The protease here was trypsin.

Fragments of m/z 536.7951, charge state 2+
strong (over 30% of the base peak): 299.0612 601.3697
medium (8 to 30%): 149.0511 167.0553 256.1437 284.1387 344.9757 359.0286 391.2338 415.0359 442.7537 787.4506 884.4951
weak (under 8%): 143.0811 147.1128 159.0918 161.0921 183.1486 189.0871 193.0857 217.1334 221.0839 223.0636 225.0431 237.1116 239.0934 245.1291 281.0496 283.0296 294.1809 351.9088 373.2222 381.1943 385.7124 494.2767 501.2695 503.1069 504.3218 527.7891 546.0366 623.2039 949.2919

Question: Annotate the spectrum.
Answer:
147.1128	y1
159.0918	imm. W
161.0921	a2
189.0871	b2
294.1809	y2
373.2222	y3-H2O
381.1943	internal PWP
385.7124	y6-NH3++
391.2338	y3
442.7537	y7++
494.2767	internal PWPL
504.3218	y4
527.7891	p-H2O++
601.3697	y5
787.4506	y6
884.4951	y7

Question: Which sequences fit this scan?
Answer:
- STPWPLPFK (very strong, 99%)

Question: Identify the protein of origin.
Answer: Small ribosomal subunit protein bTHXm (At2g21290, Q9SJU8), residues 88 to 96 (shared; other genes: 1).

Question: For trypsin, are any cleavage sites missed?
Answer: None.

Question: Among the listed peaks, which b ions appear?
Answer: b2.

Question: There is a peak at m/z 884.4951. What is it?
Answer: That's y7 at m/z 884.4951, in other words the last 7 residues (PWPLPFK), charge 1+.